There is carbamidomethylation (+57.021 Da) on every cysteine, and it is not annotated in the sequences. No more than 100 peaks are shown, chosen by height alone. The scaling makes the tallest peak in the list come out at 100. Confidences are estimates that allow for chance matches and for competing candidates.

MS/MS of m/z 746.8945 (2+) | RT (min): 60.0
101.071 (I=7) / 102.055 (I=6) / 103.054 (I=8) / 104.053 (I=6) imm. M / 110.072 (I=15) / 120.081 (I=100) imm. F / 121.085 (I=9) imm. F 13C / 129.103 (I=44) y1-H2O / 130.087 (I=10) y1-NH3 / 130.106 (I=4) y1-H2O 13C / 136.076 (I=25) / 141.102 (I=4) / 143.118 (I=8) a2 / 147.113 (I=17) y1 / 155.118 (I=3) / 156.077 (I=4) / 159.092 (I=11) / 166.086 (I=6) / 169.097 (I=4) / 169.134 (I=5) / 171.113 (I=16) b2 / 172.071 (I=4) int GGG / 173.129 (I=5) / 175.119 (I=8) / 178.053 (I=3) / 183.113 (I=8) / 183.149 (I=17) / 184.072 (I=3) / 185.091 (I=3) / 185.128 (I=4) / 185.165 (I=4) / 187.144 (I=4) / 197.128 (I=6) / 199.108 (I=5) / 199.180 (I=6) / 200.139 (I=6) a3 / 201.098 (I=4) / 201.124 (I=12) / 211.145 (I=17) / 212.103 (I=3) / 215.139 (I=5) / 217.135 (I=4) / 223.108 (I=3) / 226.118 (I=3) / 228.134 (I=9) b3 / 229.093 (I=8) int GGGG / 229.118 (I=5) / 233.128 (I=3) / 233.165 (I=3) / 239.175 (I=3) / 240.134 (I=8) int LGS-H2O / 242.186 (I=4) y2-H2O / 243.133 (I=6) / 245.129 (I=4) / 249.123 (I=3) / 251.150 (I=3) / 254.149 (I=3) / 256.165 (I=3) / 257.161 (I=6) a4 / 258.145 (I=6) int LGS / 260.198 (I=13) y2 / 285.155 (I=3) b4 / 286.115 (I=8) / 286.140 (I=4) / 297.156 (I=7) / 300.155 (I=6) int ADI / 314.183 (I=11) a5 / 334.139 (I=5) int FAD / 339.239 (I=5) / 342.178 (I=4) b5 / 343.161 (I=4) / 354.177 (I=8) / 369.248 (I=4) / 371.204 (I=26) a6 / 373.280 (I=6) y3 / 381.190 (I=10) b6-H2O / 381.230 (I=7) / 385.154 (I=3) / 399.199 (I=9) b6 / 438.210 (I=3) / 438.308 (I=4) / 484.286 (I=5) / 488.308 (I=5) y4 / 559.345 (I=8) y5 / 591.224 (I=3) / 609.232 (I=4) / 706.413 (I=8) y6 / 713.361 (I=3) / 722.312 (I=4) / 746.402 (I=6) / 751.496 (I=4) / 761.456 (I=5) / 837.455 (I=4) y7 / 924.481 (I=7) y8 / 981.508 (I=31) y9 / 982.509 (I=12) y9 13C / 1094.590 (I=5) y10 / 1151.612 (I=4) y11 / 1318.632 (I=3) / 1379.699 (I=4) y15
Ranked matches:
1. IGGGGGLGSMFADILK 0.99
Modifications: none; Formula: C66H109N17O20S; Monoisotopic mass: 1491.7755 Da; Mass error: -0.7 ppm; Cleavages seen: 15 of 15; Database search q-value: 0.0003

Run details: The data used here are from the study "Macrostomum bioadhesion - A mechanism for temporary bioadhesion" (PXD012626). Biological source: Macrostomum lignano. Protein cleavage by trypsin. For these measurements the instrument was Q Exactive and fragmentation was done by HCD.